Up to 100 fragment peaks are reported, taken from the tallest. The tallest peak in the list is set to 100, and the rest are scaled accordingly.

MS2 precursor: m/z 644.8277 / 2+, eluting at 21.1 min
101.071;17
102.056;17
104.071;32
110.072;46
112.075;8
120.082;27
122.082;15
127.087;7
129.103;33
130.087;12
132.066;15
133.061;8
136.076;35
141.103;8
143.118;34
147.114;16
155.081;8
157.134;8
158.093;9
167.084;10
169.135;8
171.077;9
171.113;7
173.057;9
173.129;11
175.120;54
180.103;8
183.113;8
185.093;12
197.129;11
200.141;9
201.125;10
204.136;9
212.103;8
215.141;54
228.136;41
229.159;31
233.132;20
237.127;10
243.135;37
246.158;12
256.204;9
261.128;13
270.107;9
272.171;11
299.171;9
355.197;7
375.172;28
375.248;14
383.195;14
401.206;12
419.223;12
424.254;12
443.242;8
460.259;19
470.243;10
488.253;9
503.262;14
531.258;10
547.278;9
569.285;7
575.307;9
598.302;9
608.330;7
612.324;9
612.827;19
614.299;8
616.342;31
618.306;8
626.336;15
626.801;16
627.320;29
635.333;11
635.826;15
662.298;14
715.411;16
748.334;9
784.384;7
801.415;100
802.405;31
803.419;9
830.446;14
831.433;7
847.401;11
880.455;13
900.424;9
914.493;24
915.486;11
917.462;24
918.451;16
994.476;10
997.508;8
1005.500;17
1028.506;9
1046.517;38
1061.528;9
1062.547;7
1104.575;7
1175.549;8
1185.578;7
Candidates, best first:
* LEESDVLQEAR, probability 0.99
PTMs: none
Intensity explained: 23%
Bonds covered: 9 of 10
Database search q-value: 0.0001
Observed mass: 1287.641 Da
Residues whose order the peaks leave open: Q8-E9
Fragment annotation: 215.141 [a2]; 175.120 [y1]; 1046.517 [y9]; 243.135 [b2]; 616.342 [y5]; 917.462 [y8]; 102.056 [imm(E)]; 101.071 [imm(Q)]; 715.411 [y6]; 635.826 [parent-H2O^2]; 503.262 [y4]; 830.446 [y7]; 246.158 [y2]; 1028.506 [y9-H2O]; 158.093 [y1-NH3]; 1175.549 [y10]

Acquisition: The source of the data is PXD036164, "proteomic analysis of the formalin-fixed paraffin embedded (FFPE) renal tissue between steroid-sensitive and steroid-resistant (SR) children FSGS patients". The origin of the sample is Homo sapiens. Sample conditions: material: kidney biopsy, formalin-fixed paraffin-embedded; clinical group: focal segmental glomerulosclerosis (children). The proteins underwent trypsin digestion. Instrument: Q Exactive HF (fragmentation by HCD).